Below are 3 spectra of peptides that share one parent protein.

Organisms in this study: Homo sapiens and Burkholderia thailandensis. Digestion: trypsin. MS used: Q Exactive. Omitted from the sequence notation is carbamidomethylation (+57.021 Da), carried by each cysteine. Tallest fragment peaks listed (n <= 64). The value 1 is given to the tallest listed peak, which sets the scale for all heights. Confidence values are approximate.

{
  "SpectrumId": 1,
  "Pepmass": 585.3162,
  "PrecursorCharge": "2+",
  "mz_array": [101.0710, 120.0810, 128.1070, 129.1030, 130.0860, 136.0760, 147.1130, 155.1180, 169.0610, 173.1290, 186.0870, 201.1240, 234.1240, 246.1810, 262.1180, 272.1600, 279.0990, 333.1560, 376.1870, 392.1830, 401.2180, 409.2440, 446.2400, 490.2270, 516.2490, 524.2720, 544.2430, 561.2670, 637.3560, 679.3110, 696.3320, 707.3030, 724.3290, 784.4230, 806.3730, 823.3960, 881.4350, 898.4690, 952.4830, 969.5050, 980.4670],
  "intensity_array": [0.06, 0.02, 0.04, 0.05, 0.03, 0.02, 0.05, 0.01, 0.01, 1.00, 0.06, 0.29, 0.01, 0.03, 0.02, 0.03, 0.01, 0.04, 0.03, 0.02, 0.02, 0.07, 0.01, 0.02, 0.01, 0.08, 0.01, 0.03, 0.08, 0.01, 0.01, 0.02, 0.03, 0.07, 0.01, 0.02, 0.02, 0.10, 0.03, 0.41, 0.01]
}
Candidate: TVANFLDYVK
Reliability: confident, 99%
Matched peaks: 173.1290 a2, 969.5050 y8, 201.1240 b2, 898.4690 y7, 524.2720 y4, 637.3560 y5, 784.4230 y6, 409.2440 y3, 186.0870 int(AN), 129.1030 y1-H2O, 147.1130 y1, 333.1560 int(ANF), 246.1810 y2, 272.1600 b3, 130.0860 y1-NH3, 376.1870 int(FLD), 952.4830 y8-NH3, 120.0810 Imm-F, 490.2270 int(NFLD), 392.1830 int(LDY), 881.4350 y7-NH3, 262.1180 int(NF), 136.0760 Imm-Y, 279.0990 int(DY), 446.2400 int(ANFL), 234.1240 int(NF-CO), 516.2490 b5-NH3

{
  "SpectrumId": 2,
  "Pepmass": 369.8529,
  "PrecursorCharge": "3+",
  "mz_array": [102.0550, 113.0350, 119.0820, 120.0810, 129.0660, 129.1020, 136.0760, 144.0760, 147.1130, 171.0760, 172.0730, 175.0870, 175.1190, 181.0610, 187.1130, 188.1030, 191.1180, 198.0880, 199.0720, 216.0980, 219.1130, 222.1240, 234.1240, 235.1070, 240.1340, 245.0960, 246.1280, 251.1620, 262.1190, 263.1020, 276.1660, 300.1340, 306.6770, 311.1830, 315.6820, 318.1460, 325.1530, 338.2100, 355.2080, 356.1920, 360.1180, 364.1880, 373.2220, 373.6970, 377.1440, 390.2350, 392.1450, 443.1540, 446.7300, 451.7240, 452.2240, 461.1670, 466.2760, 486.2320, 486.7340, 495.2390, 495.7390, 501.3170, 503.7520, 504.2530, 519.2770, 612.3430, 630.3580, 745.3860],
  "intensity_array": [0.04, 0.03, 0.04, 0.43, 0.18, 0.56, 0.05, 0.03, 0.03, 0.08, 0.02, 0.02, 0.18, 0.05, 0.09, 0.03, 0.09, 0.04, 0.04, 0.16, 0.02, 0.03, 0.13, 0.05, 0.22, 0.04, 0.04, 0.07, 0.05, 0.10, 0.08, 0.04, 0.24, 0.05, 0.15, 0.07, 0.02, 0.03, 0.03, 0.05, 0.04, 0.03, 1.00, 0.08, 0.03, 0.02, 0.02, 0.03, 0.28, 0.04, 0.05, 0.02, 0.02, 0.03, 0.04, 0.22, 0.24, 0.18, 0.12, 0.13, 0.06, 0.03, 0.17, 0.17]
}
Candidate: TNFDEKPTR
Reliability: confident, 99%
Matched peaks: 373.2220 y3, 120.0810 Imm-F, 446.7300 y7++, 306.6770 y5-H2O++, 495.7390 y8-NH3++ 13C, 495.2390 y8-NH3++, 175.1190 y1, 501.3170 y4, 745.3860 y6, 630.3580 y5, 216.0980 b2, 315.6820 y5++, 504.2530 y8++ 13C, 234.1240 int(NF-CO), 503.7520 y8++, 263.1020 int(FD), 187.1130 y3++, 276.1660 y2, 251.1620 y4++, 262.1190 int(NF), 235.1070 int(FD-CO), 356.1920 y3-NH3, 199.0720 b2-NH3, 102.0550 Imm-E, 198.0880 b2-H2O, 377.1440 int(NFD), 364.1880 y6-H2O++, 355.2080 y3-H2O, 188.1030 a2, 612.3430 y5-H2O, 461.1670 b4-NH3, 392.1450 int(FDE)

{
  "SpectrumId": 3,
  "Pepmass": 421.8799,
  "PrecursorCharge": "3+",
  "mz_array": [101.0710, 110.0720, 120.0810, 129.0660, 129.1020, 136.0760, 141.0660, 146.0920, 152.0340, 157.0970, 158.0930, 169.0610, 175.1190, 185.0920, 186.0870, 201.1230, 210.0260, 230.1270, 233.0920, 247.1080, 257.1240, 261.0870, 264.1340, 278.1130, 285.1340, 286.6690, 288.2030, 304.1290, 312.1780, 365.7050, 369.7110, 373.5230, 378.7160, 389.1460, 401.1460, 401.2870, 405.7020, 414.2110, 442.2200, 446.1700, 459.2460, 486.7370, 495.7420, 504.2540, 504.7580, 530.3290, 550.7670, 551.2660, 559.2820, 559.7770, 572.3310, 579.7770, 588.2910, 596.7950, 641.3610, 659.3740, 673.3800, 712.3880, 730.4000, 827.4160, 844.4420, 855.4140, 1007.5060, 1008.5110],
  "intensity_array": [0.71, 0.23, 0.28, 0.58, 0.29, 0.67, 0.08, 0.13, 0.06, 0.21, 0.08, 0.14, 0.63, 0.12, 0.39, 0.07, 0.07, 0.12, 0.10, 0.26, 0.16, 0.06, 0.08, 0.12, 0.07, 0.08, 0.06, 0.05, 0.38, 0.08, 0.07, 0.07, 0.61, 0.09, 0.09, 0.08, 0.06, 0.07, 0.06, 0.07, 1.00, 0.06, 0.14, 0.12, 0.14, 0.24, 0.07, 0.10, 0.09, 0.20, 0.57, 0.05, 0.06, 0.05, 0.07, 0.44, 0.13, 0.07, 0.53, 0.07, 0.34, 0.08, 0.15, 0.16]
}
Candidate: AGQYNGTIFHR
Reliability: confident, 99%
Matched peaks: 459.2460 y3, 101.0710 a2, 136.0760 Imm-Y, 175.1190 y1, 129.0660 b2, 572.3310 y4, 730.4000 y6, 186.0870 int(GQ), 312.1780 y2, 844.4420 y7, 120.0810 Imm-F, 110.0720 Imm-H, 559.7770 y9-NH3++, 257.1240 b3, 1008.5110 y8 13C, 1007.5060 y8, 504.7580 y8++ 13C, 495.7420 y8-NH3++, 673.3800 y5, 230.1270 y3++, 504.2540 y8++, 278.1130 int(YN), 559.2820 y9-H2O++, 365.7050 y6++, 286.6690 y4++, 158.0930 y1-NH3, 414.2110 y7-NH3++, 827.4160 y7-NH3, 712.3880 y6-H2O, 285.1340 int(FH), 442.2200 y3-NH3, 596.7950 y10++

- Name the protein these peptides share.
  Peptidyl-prolyl cis-trans isomerase (C7S16_1275, A0AAW9D422, Burkholderia thailandensis).

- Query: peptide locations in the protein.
  TVANFLDYVK (51-60), AGQYNGTIFHR (61-71), TNFDEKPTR (85-93).

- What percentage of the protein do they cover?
  That is 30 of 191 residues, so 16%.